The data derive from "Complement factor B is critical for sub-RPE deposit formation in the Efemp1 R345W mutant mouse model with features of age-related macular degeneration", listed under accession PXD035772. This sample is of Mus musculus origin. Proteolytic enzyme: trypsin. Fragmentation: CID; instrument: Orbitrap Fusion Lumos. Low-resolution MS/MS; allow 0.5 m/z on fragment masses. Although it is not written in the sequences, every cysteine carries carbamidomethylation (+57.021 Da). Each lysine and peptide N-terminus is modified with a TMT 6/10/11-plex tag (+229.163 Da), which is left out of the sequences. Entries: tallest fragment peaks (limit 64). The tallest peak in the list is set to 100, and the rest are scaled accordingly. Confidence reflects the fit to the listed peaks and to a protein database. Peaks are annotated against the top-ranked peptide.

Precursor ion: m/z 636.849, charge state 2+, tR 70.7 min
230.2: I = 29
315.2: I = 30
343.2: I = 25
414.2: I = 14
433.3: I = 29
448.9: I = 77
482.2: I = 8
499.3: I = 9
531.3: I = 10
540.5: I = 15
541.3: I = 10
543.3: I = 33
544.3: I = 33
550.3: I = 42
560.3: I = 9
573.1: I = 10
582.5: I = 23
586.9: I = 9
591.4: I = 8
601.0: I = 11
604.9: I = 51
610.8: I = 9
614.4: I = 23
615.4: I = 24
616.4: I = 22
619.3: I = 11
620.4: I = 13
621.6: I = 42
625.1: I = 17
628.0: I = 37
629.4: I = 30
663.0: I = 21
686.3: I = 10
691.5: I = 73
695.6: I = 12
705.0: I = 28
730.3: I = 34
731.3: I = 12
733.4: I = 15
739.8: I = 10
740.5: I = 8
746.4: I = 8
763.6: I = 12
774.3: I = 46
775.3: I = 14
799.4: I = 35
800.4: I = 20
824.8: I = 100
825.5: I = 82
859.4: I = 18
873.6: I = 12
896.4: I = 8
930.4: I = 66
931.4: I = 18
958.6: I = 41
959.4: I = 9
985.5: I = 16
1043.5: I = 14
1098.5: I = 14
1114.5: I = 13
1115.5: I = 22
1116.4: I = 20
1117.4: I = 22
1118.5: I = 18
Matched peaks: 499.3 y4; 730.3 y6 +AC; 859.4 y7 +E; 930.4 y8 +A; 343.2 b1 +I; 414.2 b2 +A; 543.3 b3 +E; 614.4 b4 +A; 774.3 b5 +C; 985.5 b7 +PN; 1098.5 b8 +I; 482.2 y4-NH3; 315.2 a1; 746.4 a5; 628.0 precursor-H2O^2+; 731.3 y6 isotope; 775.3 b5 isotope; 931.4 y8 isotope
Likeliest peptide: IAEACPNIR
Certainty: 99%
Alternatives: n/a
Formula: C51[13C]4H94N15[15N]O16S; Explained intensity: 27%; Bond coverage: 7 of 8; Precursor neutral mass: 1271.683 Da